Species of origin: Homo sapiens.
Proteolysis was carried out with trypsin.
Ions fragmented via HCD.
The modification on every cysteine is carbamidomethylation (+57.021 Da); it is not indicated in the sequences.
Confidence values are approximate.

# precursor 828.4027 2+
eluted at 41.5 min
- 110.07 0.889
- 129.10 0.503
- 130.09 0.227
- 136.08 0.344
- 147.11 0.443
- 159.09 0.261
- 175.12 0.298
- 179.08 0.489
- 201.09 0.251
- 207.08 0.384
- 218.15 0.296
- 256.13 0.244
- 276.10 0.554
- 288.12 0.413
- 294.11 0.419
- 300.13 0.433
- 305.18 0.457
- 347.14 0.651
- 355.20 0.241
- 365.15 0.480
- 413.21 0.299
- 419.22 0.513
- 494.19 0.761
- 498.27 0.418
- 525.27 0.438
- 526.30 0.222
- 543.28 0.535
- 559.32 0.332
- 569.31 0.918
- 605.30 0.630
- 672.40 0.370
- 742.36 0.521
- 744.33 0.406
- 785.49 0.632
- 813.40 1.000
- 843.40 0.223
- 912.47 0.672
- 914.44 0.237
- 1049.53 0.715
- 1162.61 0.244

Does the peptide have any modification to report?
Yes, modified as follows: carbamylation on the N-terminus.

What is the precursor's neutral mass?
M = (m/z − 1.00728) × 2 = 1654.791 Da.

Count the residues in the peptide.
The peptide has 14 residues.

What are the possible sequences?
(+43.01)-YSAELHVAHWNSAK
Certainty: 99%

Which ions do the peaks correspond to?
y7 = 813.40, immonium H = 110.07, b4 = 494.19, y9 = 1049.53, y8 = 912.47, b3-H2O = 347.14, y5 = 605.30, b2-H2O = 276.10, y6 = 742.36, y4 = 419.22, y1-H2O = 129.10, a1 = 179.08, b3 = 365.15, y3 = 305.18, y1 = 147.11, y9^2 = 525.27, b2 = 294.11, int SAE = 288.12, b6 = 744.33, b1 = 207.08, immonium Y = 136.08, y2 = 218.15, immonium W = 159.09, int AE = 201.09, y10 = 1162.61, b8 = 914.44, y1-NH3 = 130.09, b7 = 843.40

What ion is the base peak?
At m/z 813.40: y7, corresponding to the last 7 residues (AHWNSAK), charge 1+.